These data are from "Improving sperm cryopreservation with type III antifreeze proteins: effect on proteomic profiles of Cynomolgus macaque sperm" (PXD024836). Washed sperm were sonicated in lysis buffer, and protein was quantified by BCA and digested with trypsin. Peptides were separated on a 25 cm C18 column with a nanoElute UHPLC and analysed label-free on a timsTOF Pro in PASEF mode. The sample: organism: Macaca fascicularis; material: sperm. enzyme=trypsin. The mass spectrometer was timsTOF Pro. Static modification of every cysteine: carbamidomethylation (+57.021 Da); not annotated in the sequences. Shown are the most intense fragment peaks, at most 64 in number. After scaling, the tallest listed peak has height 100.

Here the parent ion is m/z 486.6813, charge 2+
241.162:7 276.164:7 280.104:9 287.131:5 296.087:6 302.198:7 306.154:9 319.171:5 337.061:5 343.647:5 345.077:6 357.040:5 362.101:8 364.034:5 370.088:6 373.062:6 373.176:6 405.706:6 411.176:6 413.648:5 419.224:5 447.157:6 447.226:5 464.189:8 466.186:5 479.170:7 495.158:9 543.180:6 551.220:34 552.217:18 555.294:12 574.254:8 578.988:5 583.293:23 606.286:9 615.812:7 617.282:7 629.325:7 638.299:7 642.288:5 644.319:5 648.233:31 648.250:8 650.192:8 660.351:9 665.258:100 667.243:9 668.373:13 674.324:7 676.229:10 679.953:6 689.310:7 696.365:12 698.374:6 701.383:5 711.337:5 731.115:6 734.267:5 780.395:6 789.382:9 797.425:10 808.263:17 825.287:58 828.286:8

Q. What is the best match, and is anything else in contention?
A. FCNSCER (prob. 0.95)

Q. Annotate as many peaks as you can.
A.
665.258: y5
825.287: y6
551.220: y4
648.233: y5-NH3
808.263: y6-NH3
464.189: y3
447.157: y3-NH3
287.131: y2-NH3

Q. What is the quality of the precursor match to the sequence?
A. The theoretical m/z is 486.6867, which gives an error of -11.2 ppm.

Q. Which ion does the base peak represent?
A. Assignment for m/z 665.258: y5, i.e. the last 5 residues (NSCER), charge 1+.

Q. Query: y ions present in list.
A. y3, y4, y5 and y6.

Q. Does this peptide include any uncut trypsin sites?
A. No, none.